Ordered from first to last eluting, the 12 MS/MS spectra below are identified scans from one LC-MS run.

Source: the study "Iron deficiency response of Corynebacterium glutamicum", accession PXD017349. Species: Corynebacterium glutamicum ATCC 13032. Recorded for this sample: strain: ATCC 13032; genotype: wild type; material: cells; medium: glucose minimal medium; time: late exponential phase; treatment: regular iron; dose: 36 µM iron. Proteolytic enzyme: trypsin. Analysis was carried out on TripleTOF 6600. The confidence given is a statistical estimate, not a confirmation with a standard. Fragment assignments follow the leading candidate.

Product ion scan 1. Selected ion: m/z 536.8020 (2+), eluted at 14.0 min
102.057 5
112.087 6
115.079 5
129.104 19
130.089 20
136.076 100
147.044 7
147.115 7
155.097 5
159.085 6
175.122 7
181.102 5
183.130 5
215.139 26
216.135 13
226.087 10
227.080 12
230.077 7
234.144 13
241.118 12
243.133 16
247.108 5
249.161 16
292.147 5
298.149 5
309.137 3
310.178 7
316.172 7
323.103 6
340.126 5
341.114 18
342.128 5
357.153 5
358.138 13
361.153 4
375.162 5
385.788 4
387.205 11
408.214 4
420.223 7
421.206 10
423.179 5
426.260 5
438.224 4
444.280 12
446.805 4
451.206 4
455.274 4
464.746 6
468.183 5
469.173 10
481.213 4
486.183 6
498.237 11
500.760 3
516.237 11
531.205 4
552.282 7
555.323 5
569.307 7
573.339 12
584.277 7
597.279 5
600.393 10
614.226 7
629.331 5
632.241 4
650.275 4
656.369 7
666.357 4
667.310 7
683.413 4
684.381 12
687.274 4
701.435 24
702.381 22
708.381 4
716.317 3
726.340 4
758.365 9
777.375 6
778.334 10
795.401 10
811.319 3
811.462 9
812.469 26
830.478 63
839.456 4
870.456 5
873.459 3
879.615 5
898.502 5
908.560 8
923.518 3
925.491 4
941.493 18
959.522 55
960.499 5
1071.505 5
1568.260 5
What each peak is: 147.115 = y1 +K, 234.144 = y2 +S, 444.280 = y4 +PL, 600.393 = y5 +R, 701.435 = y6 +T, 830.478 = y7 +E, 959.522 = y8 +E, 243.133 = b2 +IE, 629.331 = b5 +ETR, 839.456 = b7 +PL, 129.104 = y1-H2O, 130.089 = y1-NH3, 216.135 = y2-H2O, 683.413 = y6-H2O, 812.469 = y7-H2O, 941.493 = y8-H2O, 708.381 = b6-H2O, 215.139 = a2, 102.057 = imm. E, 112.087 = imm. R-NH3
Peptide call: IEETRPLSK (confidence 0.99)
Mods: none
Error: -2.8 ppm
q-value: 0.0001
Precursor neutral mass: 1071.589 Da

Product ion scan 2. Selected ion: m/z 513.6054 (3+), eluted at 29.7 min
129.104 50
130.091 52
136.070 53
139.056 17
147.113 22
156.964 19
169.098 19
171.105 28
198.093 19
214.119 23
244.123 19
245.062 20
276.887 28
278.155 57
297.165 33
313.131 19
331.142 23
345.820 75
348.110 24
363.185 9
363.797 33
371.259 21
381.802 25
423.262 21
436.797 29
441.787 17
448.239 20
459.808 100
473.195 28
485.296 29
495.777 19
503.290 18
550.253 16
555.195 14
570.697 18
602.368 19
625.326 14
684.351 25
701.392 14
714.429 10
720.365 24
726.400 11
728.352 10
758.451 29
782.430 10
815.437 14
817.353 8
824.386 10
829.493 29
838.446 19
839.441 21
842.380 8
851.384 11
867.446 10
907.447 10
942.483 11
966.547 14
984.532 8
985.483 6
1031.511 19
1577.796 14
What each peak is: 147.113 = y1 +K, 278.155 = y2 +M, 625.326 = y5 +AYI, 838.446 = y8 +GGV, 966.547 = y9 +K, 720.365 = y14^2, 214.119 = b2 +VN, 129.104 = y1-H2O
Peptide call: VNSQSGKGGVAYIMK (confidence 0.90)
Mods: none
Error: +1.4 ppm
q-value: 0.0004
Precursor neutral mass: 1537.794 Da

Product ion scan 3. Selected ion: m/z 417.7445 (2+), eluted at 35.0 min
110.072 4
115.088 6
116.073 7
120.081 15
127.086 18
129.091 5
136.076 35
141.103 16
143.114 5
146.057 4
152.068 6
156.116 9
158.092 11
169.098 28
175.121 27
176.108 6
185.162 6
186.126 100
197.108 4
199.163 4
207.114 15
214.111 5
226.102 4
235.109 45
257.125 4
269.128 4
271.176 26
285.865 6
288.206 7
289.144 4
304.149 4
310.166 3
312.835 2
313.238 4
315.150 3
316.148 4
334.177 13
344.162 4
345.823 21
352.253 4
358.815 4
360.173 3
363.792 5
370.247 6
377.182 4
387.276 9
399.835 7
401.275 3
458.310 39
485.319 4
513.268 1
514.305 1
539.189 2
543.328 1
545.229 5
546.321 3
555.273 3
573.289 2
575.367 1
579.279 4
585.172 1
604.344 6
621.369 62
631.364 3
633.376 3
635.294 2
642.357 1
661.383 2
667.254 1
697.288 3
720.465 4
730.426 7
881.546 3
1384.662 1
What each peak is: 175.121 = y1 +R, 288.206 = y2 +I, 387.276 = y3 +V, 458.310 = y4 +A, 621.369 = y5 +Y, 377.182 = b3 +NVY, 158.092 = y1-NH3, 271.176 = y2-NH3, 370.247 = y3-NH3, 604.344 = y5-NH3, 642.357 = b6-H2O, 186.126 = a2, 207.114 = internal YA-CO, 235.109 = internal YA, 334.177 = internal VYA, 136.076 = imm. Y
Peptide call: NVYAVIR (confidence 0.99)
Mods: none
Error: -1.8 ppm
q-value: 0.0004
Precursor neutral mass: 833.474 Da

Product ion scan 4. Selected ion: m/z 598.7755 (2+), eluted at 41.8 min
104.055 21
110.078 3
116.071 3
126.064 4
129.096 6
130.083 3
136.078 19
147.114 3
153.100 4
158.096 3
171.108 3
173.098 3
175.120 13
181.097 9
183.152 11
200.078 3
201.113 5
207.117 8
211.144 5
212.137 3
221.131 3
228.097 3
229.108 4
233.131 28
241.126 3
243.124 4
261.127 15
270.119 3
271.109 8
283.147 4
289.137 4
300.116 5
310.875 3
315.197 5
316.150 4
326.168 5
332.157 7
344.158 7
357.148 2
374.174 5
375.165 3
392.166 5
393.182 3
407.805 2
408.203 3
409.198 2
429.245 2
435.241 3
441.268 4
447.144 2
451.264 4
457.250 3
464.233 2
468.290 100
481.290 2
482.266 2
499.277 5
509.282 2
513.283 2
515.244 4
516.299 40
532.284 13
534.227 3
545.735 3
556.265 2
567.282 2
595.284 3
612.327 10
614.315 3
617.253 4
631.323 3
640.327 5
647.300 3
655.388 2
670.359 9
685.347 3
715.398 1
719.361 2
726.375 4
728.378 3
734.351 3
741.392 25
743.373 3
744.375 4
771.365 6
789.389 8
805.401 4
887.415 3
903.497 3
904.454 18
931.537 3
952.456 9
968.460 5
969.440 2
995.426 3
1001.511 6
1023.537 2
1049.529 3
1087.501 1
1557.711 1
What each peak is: 175.120 = y1 +R, 516.299 = y4 +PIM, 631.323 = y5 +D, 789.389 = y7 +AS, 952.456 = y8 +Y, 1049.529 = y9 +P, 289.137 = y2-NH3, 499.277 = y4-NH3, 181.097 = b2-CH4SO, 104.055 = imm. M, 136.078 = imm. Y
Peptide call: M[Oxidation]PYASDPIMR (confidence 0.98)
Mods: oxidation on M1
Error: -0.1 ppm
Precursor neutral mass: 1195.536 Da
Likely interfering peptide: RPSPAMMPPTPGQMPAK [z=3] - 147.114 = y1, 509.282 = b5, 640.327 = b6, 728.378 = y7, 771.365 = b7, 1023.537 = y10

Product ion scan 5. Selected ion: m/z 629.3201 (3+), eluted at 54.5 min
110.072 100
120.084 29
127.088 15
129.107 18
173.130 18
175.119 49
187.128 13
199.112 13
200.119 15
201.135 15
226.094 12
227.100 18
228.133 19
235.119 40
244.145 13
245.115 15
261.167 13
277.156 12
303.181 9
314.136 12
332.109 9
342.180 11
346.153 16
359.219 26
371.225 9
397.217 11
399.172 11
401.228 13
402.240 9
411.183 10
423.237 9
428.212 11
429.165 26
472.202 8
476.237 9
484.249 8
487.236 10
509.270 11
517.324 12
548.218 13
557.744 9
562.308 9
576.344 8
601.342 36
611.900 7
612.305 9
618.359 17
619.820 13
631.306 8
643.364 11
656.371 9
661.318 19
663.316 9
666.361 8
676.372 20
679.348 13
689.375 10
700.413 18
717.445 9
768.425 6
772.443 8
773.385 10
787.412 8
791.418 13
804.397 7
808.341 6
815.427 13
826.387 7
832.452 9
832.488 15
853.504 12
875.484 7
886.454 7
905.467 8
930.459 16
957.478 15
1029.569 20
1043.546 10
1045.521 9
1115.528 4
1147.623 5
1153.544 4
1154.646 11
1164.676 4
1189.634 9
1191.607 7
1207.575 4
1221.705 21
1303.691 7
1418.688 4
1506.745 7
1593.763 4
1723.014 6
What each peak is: 175.119 = y1 +R, 517.324 = y4 +VSR, 618.359 = y5 +T, 717.445 = y6 +V, 359.219 = y6^2, 832.452 = y7 +D, 235.119 = b2 +HP, 826.387 = b7, 401.228 = y3-NH3, 601.342 = y5-NH3, 700.413 = y6-NH3, 815.427 = y7-NH3, 930.459 = y8-NH3, 1043.546 = y9-NH3, 1189.634 = y10-H2O, 1303.691 = y11-NH3, 346.153 = b3-H2O, 548.218 = b5-H2O, 314.136 = internal PES, 332.109 = internal ESD, 429.165 = internal PESD, 110.072 = imm. H, 120.084 = imm. F
Peptide call: HPESDIFLDDVTVSRR (confidence 0.90)
Mods: none
Error: +2.9 ppm
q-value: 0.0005
Precursor neutral mass: 1884.938 Da

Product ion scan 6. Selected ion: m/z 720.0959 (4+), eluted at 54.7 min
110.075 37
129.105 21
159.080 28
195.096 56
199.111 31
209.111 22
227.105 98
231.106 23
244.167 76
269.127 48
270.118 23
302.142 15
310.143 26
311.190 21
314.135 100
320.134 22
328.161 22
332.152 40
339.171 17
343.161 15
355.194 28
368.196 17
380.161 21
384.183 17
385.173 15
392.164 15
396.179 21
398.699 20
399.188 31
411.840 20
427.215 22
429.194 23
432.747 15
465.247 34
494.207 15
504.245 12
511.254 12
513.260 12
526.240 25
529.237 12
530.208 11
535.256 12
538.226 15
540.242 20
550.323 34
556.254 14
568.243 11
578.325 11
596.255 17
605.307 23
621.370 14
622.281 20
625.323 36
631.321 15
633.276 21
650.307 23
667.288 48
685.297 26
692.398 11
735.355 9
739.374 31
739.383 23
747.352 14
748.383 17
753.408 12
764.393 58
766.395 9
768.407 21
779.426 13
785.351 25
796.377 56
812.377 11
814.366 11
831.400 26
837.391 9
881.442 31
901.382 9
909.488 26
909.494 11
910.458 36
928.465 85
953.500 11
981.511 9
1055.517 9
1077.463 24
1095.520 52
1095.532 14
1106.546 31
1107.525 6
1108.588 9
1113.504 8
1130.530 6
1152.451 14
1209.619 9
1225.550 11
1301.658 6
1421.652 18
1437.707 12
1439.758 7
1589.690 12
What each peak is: 244.167 = y2 +PK, 831.400 = y7, 928.465 = y8 +P, 332.152 = b3 +HGH, 429.194 = b4 +P, 625.323 = b6 +PV, 209.111 = b6^3, 739.374 = b7 +N, 796.377 = b8 +G, 398.699 = b8^2, 1095.532 = b11 +LAD, 1437.707 = b14 +IND, 129.105 = y1-H2O, 355.194 = y3-H2O, 814.366 = y7-NH3, 910.458 = y8-H2O, 1095.520 = y10-H2O, 314.135 = b3-H2O, 269.127 = internal PGN, 343.161 = internal DIN, 368.196 = internal PVNG, 385.173 = internal PETG, 465.247 = internal PPVNG, 556.254 = internal PGNWT, 685.297 = internal PGNWTE
Peptide call: HGHPPVNGLADINDPETGQPGNWTEPK (confidence 0.90)
Mods: none
Error: +2.3 ppm
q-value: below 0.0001
Precursor neutral mass: 2876.354 Da

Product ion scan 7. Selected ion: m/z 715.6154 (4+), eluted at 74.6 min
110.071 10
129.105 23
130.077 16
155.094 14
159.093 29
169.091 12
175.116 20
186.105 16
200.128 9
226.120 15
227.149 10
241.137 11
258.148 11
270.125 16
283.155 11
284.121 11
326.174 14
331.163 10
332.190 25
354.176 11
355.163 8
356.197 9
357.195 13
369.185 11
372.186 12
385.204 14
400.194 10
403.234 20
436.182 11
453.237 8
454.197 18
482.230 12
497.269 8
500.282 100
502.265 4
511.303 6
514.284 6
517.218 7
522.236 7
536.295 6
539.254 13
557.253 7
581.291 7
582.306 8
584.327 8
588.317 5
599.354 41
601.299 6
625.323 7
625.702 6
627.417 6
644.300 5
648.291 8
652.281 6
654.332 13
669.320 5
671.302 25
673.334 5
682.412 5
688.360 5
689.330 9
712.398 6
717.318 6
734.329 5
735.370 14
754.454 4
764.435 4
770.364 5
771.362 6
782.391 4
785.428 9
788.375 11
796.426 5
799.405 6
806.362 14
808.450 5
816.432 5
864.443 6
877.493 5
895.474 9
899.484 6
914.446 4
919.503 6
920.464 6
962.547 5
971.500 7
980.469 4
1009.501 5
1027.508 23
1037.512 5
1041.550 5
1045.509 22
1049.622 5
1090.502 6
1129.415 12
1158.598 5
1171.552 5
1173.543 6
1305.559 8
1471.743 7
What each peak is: 332.190 = y4, 403.234 = y5 +A, 500.282 = y6 +P, 599.354 = y7 +V, 785.428 = y8 +W, 1173.543 = y12, 788.375 = b8, 1045.509 = b10 +KE, 1158.598 = b11 +L, 258.148 = y3-NH3, 284.121 = b3-H2O, 671.302 = b7-H2O, 770.364 = b8-H2O, 771.362 = b8-NH3, 1027.508 = b10-H2O, 226.120 = internal PAG, 354.176 = internal PAGGA, 159.093 = imm. W
Peptide call: EATTSQAVKELLVSTQGSDEWVPAGGAK (confidence 0.90)
Mods: none
Error: +0.9 ppm
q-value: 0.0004
Precursor neutral mass: 2858.432 Da

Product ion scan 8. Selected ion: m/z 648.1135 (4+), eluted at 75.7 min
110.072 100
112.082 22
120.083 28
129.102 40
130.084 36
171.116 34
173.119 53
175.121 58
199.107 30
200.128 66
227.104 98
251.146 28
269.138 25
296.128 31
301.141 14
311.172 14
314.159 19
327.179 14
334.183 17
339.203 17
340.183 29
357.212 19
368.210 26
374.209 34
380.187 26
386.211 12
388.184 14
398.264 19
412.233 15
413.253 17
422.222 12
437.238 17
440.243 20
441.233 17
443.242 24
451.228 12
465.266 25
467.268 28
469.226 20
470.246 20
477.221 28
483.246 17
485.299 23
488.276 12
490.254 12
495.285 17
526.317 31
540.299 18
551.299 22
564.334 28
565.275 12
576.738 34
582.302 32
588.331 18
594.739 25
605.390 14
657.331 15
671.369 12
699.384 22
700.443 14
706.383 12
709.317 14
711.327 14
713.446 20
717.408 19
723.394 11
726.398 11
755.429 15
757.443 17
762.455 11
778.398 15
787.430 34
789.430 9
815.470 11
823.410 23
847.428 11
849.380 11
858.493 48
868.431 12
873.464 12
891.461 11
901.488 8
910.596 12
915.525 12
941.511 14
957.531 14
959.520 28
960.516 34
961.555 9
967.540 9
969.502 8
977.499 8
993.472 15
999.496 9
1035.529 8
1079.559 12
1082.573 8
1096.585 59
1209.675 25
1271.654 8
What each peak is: 175.121 = y1 +R, 374.209 = y3 +AQ, 787.430 = y7, 858.493 = y8 +A, 959.520 = y9 +T, 1096.585 = y10 +H, 1209.675 = y11 +L, 726.398 = y13^2 +LE, 413.253 = b4, 699.384 = y6-NH3, 941.511 = y9-H2O, 1079.559 = y10-NH3, 717.408 = y13-H2O^2, 339.203 = b3-NH3, 357.212 = internal GLVS, 469.226 = internal PELE, 110.072 = imm. H, 960.516 = y9 iso1
Peptide call: NLKGLVSISPELELHTAAQTIAQR (confidence 0.90)
Mods: none
Error: -1.4 ppm
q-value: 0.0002
Precursor neutral mass: 2588.425 Da

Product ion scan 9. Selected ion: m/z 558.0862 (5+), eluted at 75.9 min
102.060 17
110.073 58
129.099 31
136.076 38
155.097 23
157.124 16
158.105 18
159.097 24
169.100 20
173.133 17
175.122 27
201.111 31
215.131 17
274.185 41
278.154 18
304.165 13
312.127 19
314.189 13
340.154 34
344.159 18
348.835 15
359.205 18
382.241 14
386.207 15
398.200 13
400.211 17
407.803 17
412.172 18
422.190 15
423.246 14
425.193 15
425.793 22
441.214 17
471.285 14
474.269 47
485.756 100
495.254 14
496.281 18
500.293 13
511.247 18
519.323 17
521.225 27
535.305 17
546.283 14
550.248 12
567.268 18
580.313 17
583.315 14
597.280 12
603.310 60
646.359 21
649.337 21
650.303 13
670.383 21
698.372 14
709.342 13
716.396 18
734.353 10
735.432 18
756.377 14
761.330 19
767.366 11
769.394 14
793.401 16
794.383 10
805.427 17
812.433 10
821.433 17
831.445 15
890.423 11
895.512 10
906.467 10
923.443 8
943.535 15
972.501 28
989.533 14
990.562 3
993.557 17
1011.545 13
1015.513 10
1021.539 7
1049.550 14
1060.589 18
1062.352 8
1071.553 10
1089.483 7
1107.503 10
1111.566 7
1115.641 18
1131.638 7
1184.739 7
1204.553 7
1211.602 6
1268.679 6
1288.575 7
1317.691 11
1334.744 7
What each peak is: 175.122 = y1 +R, 274.185 = y2 +V, 474.269 = y4 +AE, 603.310 = y5 +E, 716.396 = y6 +I, 1317.691 = y13, 521.225 = b4, 386.207 = y3-NH3, 698.372 = y6-H2O, 1015.513 = y10-NH3, 110.073 = imm. H
Peptide call: HM[Oxidation]HVQIIDDVAGHTLAAASSIEAEVR (confidence 0.90)
Mods: oxidation on M2
Error: +4.6 ppm
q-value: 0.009
Precursor neutral mass: 2785.395 Da

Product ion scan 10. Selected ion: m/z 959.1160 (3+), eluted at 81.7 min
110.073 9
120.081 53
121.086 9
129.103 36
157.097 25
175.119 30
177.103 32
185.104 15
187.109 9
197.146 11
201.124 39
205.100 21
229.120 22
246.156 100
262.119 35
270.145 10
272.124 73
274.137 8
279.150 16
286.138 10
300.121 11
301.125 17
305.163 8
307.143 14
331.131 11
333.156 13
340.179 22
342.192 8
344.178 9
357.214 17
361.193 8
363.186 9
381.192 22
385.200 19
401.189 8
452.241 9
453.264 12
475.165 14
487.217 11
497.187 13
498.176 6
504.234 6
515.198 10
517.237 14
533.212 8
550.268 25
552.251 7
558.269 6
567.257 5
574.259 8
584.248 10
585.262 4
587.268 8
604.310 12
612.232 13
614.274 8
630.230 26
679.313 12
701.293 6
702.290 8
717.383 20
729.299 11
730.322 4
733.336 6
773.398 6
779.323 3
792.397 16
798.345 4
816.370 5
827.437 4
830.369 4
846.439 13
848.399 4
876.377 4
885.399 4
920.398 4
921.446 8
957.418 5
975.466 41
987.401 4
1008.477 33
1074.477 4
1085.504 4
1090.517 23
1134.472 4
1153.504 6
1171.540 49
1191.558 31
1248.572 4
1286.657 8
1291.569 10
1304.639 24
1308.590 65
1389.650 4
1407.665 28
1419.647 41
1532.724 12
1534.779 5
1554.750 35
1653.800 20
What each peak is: 175.119 = y1 +R, 550.268 = y5, 679.313 = y6 +E, 792.397 = y7 +I, 921.446 = y8 +E, 1008.477 = y9 +S, 1171.540 = y10 +Y, 1308.590 = y11 +H, 1407.665 = y12 +V, 1554.750 = y13 +F, 1653.800 = y14 +V, 205.100 = b2 +GF, 262.119 = b3 +G, 305.163 = y2-NH3, 1291.569 = y11-NH3, 1389.650 = y12-H2O, 177.103 = a2, 286.138 = internal ADV, 300.121 = internal PSD, 110.073 = imm. H, 120.081 = imm. F, 121.086 = imm. F iso1
Peptide call: GFGFIAPSDGSADVFVHYSEIEGNGFR (confidence 0.98)
Mods: none
Error: +0.4 ppm
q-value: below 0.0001
Precursor neutral mass: 2874.326 Da

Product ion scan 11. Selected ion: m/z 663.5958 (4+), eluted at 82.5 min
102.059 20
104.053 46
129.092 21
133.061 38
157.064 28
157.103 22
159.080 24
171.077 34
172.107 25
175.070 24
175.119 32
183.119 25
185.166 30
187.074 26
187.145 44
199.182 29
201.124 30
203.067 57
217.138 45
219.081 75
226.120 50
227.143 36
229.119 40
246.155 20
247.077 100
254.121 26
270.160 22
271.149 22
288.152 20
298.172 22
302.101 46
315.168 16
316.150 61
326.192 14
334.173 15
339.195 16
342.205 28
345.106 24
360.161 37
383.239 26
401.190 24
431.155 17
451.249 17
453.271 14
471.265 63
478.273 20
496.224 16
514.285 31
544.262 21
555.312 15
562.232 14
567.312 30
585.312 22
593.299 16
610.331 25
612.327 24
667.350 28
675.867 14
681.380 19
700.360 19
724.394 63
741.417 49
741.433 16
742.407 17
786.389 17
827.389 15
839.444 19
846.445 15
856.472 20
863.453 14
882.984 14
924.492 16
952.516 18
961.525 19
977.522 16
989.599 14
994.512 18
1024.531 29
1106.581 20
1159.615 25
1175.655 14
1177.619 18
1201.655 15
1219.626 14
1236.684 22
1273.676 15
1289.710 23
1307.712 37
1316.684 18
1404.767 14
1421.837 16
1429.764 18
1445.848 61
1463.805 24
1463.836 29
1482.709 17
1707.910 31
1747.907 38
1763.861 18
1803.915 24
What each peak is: 175.119 = y1 +R, 246.155 = y2 +A, 471.265 = y4 +PQ, 741.417 = y6 +NR, 675.867 = y11^2, 1463.805 = y12 +L, 1707.910 = y14 +ED, 203.067 = b2 +SD, 316.150 = b3 +L, 544.262 = b5 +ID, 610.331 = y5-NH3, 724.394 = y6-NH3, 994.512 = y8-H2O, 667.350 = y11-NH3^2, 1747.907 = y15-NH3, 1159.615 = y20-H2O^2, 1273.676 = y22-H2O^2, 175.070 = a2, 288.152 = a3, 104.053 = imm. M
Peptide call: SDLIDMLVGEDLPQLRDNRPQAR (confidence 0.90)
Mods: none
Error: +1.7 ppm
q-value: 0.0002
Precursor neutral mass: 2650.354 Da

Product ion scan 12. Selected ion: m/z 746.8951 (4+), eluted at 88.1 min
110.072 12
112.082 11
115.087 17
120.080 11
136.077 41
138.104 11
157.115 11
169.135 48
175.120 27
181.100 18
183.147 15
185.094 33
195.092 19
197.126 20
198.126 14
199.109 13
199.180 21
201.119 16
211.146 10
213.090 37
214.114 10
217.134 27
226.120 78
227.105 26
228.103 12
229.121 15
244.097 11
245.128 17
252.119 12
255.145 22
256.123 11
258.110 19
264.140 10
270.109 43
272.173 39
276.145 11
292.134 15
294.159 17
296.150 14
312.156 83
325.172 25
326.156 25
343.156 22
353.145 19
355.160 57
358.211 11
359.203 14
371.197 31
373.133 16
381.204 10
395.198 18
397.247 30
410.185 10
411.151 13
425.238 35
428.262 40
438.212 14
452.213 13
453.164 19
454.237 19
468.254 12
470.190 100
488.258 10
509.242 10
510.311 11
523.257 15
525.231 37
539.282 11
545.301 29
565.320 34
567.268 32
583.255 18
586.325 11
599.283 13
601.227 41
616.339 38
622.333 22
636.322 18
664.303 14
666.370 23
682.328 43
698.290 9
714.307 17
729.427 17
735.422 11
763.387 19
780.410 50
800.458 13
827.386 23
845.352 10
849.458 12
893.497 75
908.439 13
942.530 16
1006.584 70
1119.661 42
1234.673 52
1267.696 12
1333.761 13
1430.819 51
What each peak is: 175.120 = y1 +R, 272.173 = y2 +P, 428.262 = y4 +GV, 565.320 = y5 +H, 666.370 = y6 +T, 780.410 = y7 +N, 893.497 = y8 +L, 1006.584 = y9 +I, 1119.661 = y10 +I, 1234.673 = y11 +D, 1333.761 = y12 +V, 1430.819 = y13 +P, 827.386 = b7, 255.145 = y2-NH3, 325.172 = y6-NH3^2, 763.387 = y7-NH3, 199.180 = a2, 270.109 = internal PDG, 294.159 = internal HGV, 312.156 = internal PVD, 355.160 = internal PQE, 358.211 = internal PFL, 373.133 = internal QED, 425.238 = internal PVDI, 470.190 = internal PQED, 601.227 = internal PQEDM, 110.072 = imm. H, 120.080 = imm. F
Peptide call: ILPQEDMPFLPDGTPVDIILNTHGVPR (confidence 0.99)
Mods: none
Error: +1.2 ppm
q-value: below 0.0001
Precursor neutral mass: 2983.551 Da